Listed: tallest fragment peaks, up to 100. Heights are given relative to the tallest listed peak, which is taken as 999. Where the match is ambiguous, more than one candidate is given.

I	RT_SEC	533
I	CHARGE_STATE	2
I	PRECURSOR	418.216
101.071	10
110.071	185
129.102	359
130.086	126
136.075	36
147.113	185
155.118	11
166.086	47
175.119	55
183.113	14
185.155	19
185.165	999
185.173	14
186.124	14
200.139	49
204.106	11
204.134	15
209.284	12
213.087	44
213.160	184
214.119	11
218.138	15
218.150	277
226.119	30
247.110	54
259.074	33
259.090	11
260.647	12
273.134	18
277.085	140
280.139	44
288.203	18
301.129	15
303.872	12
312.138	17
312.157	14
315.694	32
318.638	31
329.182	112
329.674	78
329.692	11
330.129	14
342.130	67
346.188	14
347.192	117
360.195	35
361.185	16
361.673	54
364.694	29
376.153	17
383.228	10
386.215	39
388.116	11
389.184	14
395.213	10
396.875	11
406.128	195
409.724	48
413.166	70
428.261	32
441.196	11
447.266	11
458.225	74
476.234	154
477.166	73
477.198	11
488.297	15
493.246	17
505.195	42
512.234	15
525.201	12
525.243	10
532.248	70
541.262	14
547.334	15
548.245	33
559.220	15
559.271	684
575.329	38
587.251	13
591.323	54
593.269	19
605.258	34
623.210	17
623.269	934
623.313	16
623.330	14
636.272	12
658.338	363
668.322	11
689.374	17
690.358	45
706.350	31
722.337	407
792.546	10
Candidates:
- LVM[Oxidation]EEAK, 99%
Mods: oxidation on M3 | Formula: C35H62N8O13S | Intensity explained: 79% | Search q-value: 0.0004 | Protein match: Cardiomyopathy-associated protein 5 (CMYA5, Q8N3K9) | Taxon: Homo sapiens | Precursor neutral mass: 834.417 Da
Peak annotations: y1-H2O 129.10, y1-NH3 130.09, y1 147.11, a2 185.17, y2-H2O 200.14, b2 213.16, y2 218.15, internal-VM[Oxidation] 247.11, internal-M[Oxidation]E-H2O 259.07, internal-EE 259.09, internal-M[Oxidation]E 277.09, y5-CH4SO++ 280.14, y5++ 312.14, y3-H2O 329.18, y6-CH4SO++ 329.67, internal-EEA 330.13, y3 347.19, b3 360.20, y6++ 361.67, internal-VM[Oxidation]E 376.15, precursor-CH4SO++ 386.22, internal-M[Oxidation]EE-H2O 388.12, internal-M[Oxidation]EE 406.13, y4-H2O 458.23, y4 476.23, internal-M[Oxidation]EEA 477.17, internal-VM[Oxidation]EE 505.20, y5-CH4SO 559.27, y5-H2O 605.26, y5 623.27, y6-CH4SO 658.34, y6 722.34

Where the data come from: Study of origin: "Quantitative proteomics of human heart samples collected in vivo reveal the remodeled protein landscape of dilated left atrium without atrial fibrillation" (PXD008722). The sample is from Homo sapiens. Conditions of this sample: material: right atrium biopsy; clinical group: mitral valve regurgitation; fraction: 1. Proteolysis: trypsin. Fragmentation by HCD; spectra measured on Q Exactive.